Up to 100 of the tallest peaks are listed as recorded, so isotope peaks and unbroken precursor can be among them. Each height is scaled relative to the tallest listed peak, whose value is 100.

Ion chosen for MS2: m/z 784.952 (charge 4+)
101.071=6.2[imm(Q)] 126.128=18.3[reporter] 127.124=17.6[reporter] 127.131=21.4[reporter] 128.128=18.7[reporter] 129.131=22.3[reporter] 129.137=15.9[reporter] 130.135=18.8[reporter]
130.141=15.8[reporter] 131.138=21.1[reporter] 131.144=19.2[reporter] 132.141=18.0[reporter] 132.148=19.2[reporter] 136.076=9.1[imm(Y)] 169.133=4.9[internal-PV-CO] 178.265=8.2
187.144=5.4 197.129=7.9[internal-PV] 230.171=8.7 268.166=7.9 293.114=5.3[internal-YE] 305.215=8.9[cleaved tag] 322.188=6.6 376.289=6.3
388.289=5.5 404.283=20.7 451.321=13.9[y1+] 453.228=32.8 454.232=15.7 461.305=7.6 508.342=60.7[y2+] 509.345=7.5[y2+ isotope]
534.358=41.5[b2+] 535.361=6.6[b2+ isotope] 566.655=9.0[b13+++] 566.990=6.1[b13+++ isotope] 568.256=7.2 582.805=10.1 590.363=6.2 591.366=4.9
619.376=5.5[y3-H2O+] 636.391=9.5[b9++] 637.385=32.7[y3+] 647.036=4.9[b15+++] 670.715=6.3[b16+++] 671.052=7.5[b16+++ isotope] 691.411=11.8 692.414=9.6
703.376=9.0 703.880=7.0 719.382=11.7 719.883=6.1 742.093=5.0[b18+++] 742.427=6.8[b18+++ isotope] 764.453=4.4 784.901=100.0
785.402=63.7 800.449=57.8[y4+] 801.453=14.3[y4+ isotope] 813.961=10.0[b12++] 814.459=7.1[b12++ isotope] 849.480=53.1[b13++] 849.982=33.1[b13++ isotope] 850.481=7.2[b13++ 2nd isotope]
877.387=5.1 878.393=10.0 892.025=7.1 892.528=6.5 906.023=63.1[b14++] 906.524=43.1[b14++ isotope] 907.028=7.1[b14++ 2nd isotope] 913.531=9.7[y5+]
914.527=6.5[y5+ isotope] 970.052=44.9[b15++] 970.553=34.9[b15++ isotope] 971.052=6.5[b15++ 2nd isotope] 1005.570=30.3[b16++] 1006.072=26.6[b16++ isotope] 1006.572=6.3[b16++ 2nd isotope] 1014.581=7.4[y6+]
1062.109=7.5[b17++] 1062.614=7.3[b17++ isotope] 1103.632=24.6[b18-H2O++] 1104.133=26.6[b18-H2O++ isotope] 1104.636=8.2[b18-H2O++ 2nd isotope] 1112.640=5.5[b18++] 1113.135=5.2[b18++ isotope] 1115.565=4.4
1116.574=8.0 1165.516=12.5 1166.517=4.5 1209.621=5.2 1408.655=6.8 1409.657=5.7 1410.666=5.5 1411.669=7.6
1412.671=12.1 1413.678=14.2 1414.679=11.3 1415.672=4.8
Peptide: TK[TMTpro]PVTGNLRPEEALQALTIYEGK[TMTpro] (0.99)
PTMs: a TMTpro tag on K2 and a TMTpro tag on K23 | Chemical formula: C128[13C]14H236N32[15N]4O42 | Monoisotopic mass: 3135.7789 Da | Share of listed intensity explained: 67% | Organism: Mus musculus

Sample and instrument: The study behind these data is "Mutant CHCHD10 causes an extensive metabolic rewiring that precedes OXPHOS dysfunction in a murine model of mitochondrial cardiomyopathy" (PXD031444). Species: Mus musculus. Sample details: material: heart. Proteolytic enzyme: trypsin. MS2 spectra: HCD, acquired on Orbitrap Fusion Lumos.